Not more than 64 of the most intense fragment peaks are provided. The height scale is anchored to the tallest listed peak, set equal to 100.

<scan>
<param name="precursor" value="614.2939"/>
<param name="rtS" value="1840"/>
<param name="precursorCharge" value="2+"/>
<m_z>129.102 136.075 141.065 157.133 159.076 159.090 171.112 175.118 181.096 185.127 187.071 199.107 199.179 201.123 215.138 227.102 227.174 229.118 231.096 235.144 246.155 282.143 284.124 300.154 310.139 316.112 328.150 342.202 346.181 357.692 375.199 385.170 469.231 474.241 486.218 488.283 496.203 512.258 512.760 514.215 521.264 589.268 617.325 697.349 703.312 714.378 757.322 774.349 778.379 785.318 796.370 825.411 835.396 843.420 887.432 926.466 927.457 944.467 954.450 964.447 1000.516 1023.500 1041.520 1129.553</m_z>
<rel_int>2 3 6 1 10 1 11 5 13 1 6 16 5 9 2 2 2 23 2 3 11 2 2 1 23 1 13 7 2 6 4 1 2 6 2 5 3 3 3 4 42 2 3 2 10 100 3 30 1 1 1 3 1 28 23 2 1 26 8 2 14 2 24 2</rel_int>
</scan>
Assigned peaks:
159.076 → a2
171.112 → int. PT-CO
175.118 → y1
181.096 → int. PT-H2O
187.071 → b2
199.107 → int. PT
227.102 → int. EP
231.096 → int. TE
246.155 → y2
284.124 → b3
310.139 → int. EPT-H2O
328.150 → int. EPT
357.692 → y6^2
375.199 → y3
385.170 → b4
469.231 → int. EPEI
486.218 → a5
488.283 → y4
496.203 → b5-H2O
512.258 → y9-H2O^2
512.760 → y9-H2O^2+i
514.215 → b5
521.264 → y9^2
617.325 → y5
697.349 → y6-NH3
714.378 → y6
825.411 → y7-H2O
843.420 → y7
944.467 → y8
1023.500 → y9-H2O
1041.520 → y9
First choice: GEPTEPEIEAR (0.99)
Theoretical neutral mass: 1226.5779 Da; Precursor error: -3.8 ppm; Matched intensity: 68%; From protein: Monocarboxylate transporter 3 (SLC16A8, O95907); Protein's organism: Homo sapiens; Observed mass: 1226.573 Da; Order not fixed by the main ion series: G1-E2

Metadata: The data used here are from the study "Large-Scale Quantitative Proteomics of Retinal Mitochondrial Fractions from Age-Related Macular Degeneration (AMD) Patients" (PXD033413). Material from Homo sapiens was analysed. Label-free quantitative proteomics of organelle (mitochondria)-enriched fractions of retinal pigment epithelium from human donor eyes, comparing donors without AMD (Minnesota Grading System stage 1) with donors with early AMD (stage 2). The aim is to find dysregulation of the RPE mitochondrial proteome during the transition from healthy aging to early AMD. Digestion protease: trypsin. The instrument was Orbitrap Fusion Lumos.